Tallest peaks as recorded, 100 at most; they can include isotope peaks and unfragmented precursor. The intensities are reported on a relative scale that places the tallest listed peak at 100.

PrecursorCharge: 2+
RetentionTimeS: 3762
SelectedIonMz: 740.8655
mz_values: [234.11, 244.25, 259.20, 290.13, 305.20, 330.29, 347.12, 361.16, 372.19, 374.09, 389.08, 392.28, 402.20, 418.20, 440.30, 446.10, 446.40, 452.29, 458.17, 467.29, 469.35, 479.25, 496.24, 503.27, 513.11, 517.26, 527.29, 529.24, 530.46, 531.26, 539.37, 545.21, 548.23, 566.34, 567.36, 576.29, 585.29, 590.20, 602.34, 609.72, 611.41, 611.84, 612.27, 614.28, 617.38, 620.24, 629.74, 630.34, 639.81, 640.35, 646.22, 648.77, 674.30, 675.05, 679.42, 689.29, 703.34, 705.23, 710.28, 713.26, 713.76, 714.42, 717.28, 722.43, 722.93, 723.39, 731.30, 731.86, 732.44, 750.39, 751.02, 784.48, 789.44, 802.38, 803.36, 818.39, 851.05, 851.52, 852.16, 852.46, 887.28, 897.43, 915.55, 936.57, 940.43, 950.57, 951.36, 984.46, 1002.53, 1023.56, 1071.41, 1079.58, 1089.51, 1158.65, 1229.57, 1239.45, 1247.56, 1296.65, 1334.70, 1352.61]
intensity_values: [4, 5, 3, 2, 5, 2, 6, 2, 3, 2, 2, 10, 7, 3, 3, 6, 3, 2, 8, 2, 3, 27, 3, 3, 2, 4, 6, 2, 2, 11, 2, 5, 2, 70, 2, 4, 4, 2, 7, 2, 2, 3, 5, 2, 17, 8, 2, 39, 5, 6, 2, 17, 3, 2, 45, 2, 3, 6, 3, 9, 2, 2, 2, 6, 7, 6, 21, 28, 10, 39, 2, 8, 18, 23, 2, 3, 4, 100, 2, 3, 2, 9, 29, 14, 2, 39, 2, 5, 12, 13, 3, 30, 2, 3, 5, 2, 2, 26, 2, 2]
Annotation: 234.11 is y2 +SK, 305.20 is y3 +A, 392.28 is y4 +S, 479.25 is y5 +S, 566.34 is y6 +S, 679.42 is y7 +L, 750.39 is y8 +A, 851.52 is y9 +T, 950.57 is y10 +V, 1079.58 is y11 +E, 1296.65 is y13 +GC[+57.0215], 648.77 is y13++, 402.20 is b4, 531.26 is b5 +E, 630.34 is b6 +V, 731.30 is b7 +T, 802.38 is b8 +A, 915.55 is b9 +L, 1002.53 is b10 +S, 1089.51 is b11 +S, 1247.56 is b13 +SA, 1334.70 is b14 +S, 612.27 is b6-H2O, 713.26 is b7-H2O, 784.48 is b8-H2O, 897.43 is b9-H2O, 984.46 is b10-H2O, 1158.65 is b12-H2O, 1229.57 is b13-H2O, 503.27 is a5, 602.34 is a6, 703.34 is a7, 731.86 is prec-H2O++, 567.36 is y6 iso1, 803.36 is b8 iso1
Hits:
1) ALGC[+57.0215]EVTALSSSASK	99%
Mods: carbamidomethylation on C4; Chemical formula: C60H105N17O24S; Calculated mass: 1479.7239 Da; Precursor error: -5.0 ppm; Matched intensity: 71%; Cleavages seen: 12 of 14; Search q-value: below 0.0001; Protein's organism: Prymnesium parvum; Observed mass: 1479.716 Da

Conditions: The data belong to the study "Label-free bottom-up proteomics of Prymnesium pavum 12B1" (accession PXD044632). Species sampled: Prymnesium parvum. Experimental condition: strain: 12B1; material: lyophilized cell pellet; extract: tryptic peptides (urea/SDS lysate). Digestion of the proteins employed trypsin. MS2 spectra: CID, acquired on Orbitrap Fusion. Fragment masses are of low resolution, good to about 0.5 m/z.